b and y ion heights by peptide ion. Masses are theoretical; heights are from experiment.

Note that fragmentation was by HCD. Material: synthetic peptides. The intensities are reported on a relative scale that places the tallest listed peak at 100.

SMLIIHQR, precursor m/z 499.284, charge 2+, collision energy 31
175.119 13 y1
219.080 62 b2
277.164 12 y4 2+
303.178 14 y2
332.164 54 b3
333.706 15 y5 2+
390.248 31 y6 2+
440.236 48 y3
445.248 12 b4
455.768 7 y7 2+
553.320 100 y4
666.405 80 y5
695.391 2 b6
779.489 74 y6

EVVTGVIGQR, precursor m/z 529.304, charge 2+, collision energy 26
175.119 4 y1
229.118 52 b2
303.178 3 y2
328.187 14 b3
360.199 41 y3
365.714 16 y7 2+
415.248 15 y8 2+
429.234 7 b4
473.283 59 y4
486.256 5 b5
572.352 16 y5
585.324 6 b6
629.373 79 y6
698.408 2 b7
730.421 100 y7
829.489 61 y8

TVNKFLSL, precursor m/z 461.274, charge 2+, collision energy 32
132.102 64 y1
201.123 92 b2
219.134 93 y2
315.166 12 b3
410.750 2 y7 2+
443.261 22 b4
479.286 9 y4
590.330 74 b5
607.381 24 y5
703.414 32 b6
721.424 100 y6
790.446 7 b7
820.493 6 y7

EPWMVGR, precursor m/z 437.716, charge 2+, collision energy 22
175.119 3 y1
227.103 2 b2
232.140 100 y2
324.668 44 y5 2+
331.209 69 y3
373.194 14 y6 2+
462.249 52 y4
648.329 49 y5

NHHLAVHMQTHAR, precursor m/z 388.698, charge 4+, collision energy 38
175.119 100 y1
192.111 14 y3 2+
195.088 9 b3 2+
246.156 55 y2
252.109 45 b2
294.145 10 y7 3+
383.215 38 y3
389.168 33 b3
440.714 22 y7 2+
484.263 48 y4
502.252 11 b4
573.289 16 b5
612.321 55 y5
672.358 8 b6
743.362 66 y6
880.421 9 y7

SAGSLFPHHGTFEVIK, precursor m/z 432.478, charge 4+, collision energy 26
147.113 17 y1
159.076 26 b2
216.098 6 b3
260.197 11 y2
303.130 6 b4
359.265 8 y3
388.877 6 y10 3+
399.201 4 b8 2+
416.214 8 b5
437.900 2 y11 3+
465.756 12 y8 2+
467.730 2 b9 2+
475.594 2 y12 3+
488.308 7 y4
504.605 2 y13 3+
523.612 2 y14 3+
534.285 44 y9 2+
582.812 100 y10 2+
635.376 5 y5
656.346 35 y11 2+
712.888 15 y12 2+
756.404 4 y13 2+
784.915 5 y14 2+
793.445 15 y7
930.504 24 y8
1067.563 2 y9
1164.616 2 y10

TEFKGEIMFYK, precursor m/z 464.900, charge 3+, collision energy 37
147.113 76 y1
229.126 1 y3 2+
231.098 34 b2
282.145 1 b5 2+
310.176 100 y2
378.166 4 b3
403.208 5 b7 2+
444.220 9 y7 2+
457.245 66 y3
506.261 2 b4
508.268 17 y8 2+
542.263 2 b9 2+
563.282 9 b5
581.802 2 y9 2+
588.285 47 y4
646.323 1 y10 2+
692.325 19 b6
701.369 15 y5
805.409 6 b7
830.412 6 y6
887.433 54 y7
936.450 2 b8
1015.528 8 y8

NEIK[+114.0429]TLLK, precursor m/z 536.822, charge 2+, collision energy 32
147.113 51 y1
244.093 67 b2
260.197 28 y2
357.177 12 b3
358.737 3 y5 2+
373.281 12 y3
415.279 11 y6 2+
474.329 47 y4
479.800 9 y7 2+
599.315 4 b4
716.466 100 y5
813.446 6 b6
829.551 79 y6
926.531 5 b7
958.593 21 y7

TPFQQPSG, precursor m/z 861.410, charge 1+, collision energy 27
163.071 5 y2
199.108 5 b2
260.124 14 y3
346.176 8 b3
388.183 11 y4
474.235 32 b4
516.241 5 y5
602.293 100 b5
663.310 2 y6
699.346 2 b6
760.362 4 y7
786.378 3 b7

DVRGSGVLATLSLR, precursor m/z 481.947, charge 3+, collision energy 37
175.119 36 y1
215.103 2 b2
288.203 10 y2
336.177 2 b7 2+
371.204 6 b3
375.235 46 y3
488.319 41 y4
572.279 44 b6
589.367 61 y5
635.362 2 b13 2+
660.404 57 y6
671.347 100 b7
773.488 12 y7
784.431 29 b8
855.468 8 b9
956.516 2 b10

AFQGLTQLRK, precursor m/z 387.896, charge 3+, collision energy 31
147.113 19 y1
219.113 22 b2
272.682 3 y4 2+
303.214 19 y2
323.206 44 y5 2+
379.748 9 y6 2+
408.259 45 y7 2+
416.298 38 y3
472.288 20 y8 2+
544.357 56 y4
545.822 8 y9 2+
645.404 100 y5
758.488 17 y6
815.510 55 y7

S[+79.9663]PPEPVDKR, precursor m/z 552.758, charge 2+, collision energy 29
175.119 12 y1
303.214 77 y2
418.241 2 y3
420.732 23 y7 2+
469.259 100 y8 2+
491.154 2 b4
517.309 2 y4
614.362 64 y5
743.405 73 y6
840.457 72 y7

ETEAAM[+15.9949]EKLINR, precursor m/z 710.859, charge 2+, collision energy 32
175.119 49 y1
231.098 48 b2
289.162 67 y2
360.140 34 b3
402.246 62 y3
431.177 20 b4
460.255 28 y7 2+
495.774 44 y8 2+
502.214 13 b5
515.330 95 y4
531.292 74 y9 2+
595.814 51 y10 2+
643.425 72 y5
646.337 33 y11 2+
772.468 93 y6
919.503 100 y7
990.540 54 y8
1061.577 38 y9
1190.620 16 y10

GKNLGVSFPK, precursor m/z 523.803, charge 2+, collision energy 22
147.113 4 y1
186.124 1 b2
244.166 35 y2
300.167 51 b3
391.234 7 y3
413.251 42 b4
470.272 4 b5
478.266 22 y4
495.293 34 y9 2+
569.341 16 b6
577.334 7 y5
634.356 77 y6
656.373 6 b7
747.440 100 y7
803.441 22 b8
900.494 3 b9